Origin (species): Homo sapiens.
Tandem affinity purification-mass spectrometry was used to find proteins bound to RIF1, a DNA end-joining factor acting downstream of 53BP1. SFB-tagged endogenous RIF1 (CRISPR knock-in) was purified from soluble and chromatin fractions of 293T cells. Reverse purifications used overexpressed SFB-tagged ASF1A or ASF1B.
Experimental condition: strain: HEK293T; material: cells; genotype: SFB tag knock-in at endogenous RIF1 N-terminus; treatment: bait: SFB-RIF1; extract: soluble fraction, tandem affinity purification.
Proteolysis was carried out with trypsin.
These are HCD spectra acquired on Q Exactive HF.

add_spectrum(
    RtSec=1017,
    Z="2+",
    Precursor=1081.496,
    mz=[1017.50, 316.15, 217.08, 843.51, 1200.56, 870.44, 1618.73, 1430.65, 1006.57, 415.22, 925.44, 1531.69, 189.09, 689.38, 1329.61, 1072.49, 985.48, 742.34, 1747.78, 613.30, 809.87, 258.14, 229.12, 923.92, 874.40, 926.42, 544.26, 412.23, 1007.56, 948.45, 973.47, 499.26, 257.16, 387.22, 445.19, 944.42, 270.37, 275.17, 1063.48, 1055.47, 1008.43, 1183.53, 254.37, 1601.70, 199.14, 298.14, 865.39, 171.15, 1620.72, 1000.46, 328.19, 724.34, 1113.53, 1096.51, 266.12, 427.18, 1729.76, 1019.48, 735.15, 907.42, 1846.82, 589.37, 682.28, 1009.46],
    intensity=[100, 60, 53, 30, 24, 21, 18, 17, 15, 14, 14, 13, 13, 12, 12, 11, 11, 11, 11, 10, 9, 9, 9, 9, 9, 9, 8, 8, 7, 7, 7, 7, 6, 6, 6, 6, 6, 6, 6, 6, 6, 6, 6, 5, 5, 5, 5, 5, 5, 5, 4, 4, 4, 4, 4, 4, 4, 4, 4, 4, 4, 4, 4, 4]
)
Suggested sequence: SEVVESTTESQDKENSHQK
Est. probability: 0.99
PTMs: none | Elemental formula: C86H140N26O39 | Share of listed intensity explained: 64% | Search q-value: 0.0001 | From protein: Telomere-associated protein RIF1 (RIF1, Q5UIP0) | Location: 1422-1440 | Measured neutral mass: 2160.977 Da | Residues whose order the peaks leave open: S1-E2
Ion assignments:
  316.15 b3
  217.08 b2
  1200.56 y10
  870.44 y7
  1618.73 y14
  1430.65 y12
  415.22 b4
  1531.69 y13
  189.09 a2
  1329.61 y11
  1072.49 prec-H2O++
  985.48 y8
  742.34 y6
  1747.78 y15
  613.30 y5
  809.87 y14++
  258.14 y2-NH3
  229.12 EV internal
  923.92 y16++
  874.40 y15++
  544.26 b5
  412.23 y3
  973.47 y17++
  499.26 y4
  257.16 y2-H2O
  387.22 a4
  944.42 b17++
  275.17 y2
  1008.43 b18++
  1183.53 y10-NH3
  1601.70 y14-NH3
  199.14 VV internal
  298.14 b3-H2O
  865.39 y15-H2O++
  171.15 VV-CO internal
  328.19 EVV internal
  724.34 y6-H2O
  1113.53 y9
  1096.51 y9-NH3
  266.12 HQ internal
  1729.76 y15-H2O